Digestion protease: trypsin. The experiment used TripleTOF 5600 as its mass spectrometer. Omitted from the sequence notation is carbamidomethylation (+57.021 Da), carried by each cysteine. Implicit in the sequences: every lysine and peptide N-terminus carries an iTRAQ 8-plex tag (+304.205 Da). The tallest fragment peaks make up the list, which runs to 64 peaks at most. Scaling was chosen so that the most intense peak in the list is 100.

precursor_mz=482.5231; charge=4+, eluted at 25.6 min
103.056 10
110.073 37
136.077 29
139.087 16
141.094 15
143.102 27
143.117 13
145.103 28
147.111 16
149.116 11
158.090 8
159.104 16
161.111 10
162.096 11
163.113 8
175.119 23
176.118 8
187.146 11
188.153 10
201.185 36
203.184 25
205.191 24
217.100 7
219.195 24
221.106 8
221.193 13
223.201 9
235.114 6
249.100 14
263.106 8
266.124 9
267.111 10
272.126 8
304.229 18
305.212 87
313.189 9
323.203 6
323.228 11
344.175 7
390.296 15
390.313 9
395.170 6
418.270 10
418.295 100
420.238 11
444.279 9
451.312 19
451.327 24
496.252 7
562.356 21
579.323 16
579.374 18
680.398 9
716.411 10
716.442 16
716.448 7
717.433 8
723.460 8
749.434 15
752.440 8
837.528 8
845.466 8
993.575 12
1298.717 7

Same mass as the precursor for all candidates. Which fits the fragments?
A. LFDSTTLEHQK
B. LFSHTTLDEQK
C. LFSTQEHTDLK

A fits best.

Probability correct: 99%
Fragment assignments: 110.073 (H immonium); 305.212 (intact tag); 390.296 (a1); 418.295 (b1); 451.312 (y1); 562.356 (y2-NH3); 579.374 (y2); 680.398 (b3); 716.442 (y3); 845.466 (y4)